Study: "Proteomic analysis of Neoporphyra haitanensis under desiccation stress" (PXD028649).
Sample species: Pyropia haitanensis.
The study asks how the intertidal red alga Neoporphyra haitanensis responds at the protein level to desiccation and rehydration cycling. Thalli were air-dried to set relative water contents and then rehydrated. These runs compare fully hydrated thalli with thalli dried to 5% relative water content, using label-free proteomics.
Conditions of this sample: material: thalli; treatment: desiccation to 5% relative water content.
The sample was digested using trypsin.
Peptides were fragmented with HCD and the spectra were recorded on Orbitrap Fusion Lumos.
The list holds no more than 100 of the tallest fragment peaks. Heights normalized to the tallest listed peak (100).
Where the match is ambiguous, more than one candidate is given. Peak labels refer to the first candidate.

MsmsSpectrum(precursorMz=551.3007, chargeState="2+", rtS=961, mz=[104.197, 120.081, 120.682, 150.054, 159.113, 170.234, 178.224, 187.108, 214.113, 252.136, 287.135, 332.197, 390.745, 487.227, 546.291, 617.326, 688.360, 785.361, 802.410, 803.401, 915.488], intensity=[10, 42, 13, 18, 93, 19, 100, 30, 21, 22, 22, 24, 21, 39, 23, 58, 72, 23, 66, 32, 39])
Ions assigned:
ion	m/z
y(3) +QGK	332.197
y(5) +DV	546.291
y(6) +A	617.326
y(7) +A	688.360
y(8) +N	802.410
y(9) +I	915.488
b(2) +SV	187.108
a(2)	159.113
Top hit: SVINAADVQGK (prob. 0.99)
Modified residues: none
Formula: C46H80N14O17
Share of listed intensity explained: 52%
Backbone bonds with an ion: 6 of 10
Precursor neutral mass: 1100.587 Da
Peptide ends: one end was not made by the enzyme
Residues the ladder does not order: S1-V2, D7-V8, Q9-K11